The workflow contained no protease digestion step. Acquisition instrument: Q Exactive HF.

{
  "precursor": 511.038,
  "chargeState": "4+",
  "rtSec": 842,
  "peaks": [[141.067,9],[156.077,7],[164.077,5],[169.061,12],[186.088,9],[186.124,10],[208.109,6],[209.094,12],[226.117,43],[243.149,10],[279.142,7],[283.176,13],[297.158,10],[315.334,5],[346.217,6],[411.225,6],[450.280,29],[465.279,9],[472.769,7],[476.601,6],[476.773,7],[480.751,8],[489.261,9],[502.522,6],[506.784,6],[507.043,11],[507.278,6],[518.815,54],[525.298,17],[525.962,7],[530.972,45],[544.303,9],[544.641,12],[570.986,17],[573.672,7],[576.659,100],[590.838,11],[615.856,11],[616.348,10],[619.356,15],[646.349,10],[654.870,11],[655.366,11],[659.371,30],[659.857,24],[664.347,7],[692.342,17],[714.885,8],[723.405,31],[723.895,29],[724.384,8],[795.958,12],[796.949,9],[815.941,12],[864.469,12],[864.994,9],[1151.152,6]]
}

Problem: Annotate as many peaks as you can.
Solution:
156.077	y1 +H
518.815	y8(2+)
346.217	y8(3+)
659.371	y11(2+) +SGH
723.405	y12(2+) +Q
525.298	y13(3+) +K
864.469	y15(2+) +PG
576.659	y15(3+)
619.356	y16(3+) +K
186.088	b2 +AN
411.225	b4 +KP
615.856	b12(2+)
815.941	b15(2+) +FPR
544.303	b15(3+)
714.885	y12-NH3(2+)
169.061	b2-NH3
297.158	b3-NH3
226.117	b5-NH3(2+)
506.784	precursor-NH3(4+)
186.124	int GK
243.149	int NK
283.176	int KPG
507.043	precursor-NH3(4+) isotope
544.641	b15(3+) isotope
616.348	b12(2+) isotope
723.895	y12(2+) isotope

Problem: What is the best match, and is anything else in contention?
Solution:
1) ANKPGKQSGHPKFPRVRH (0.99)

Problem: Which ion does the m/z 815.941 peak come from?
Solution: Peak m/z 815.941 -> b15(2+): the first 15 residues (ANKPGKQSGHPKFPR), charge 2+.

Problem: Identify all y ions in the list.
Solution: y1, y8, y11, y12, y13, y15 and y16.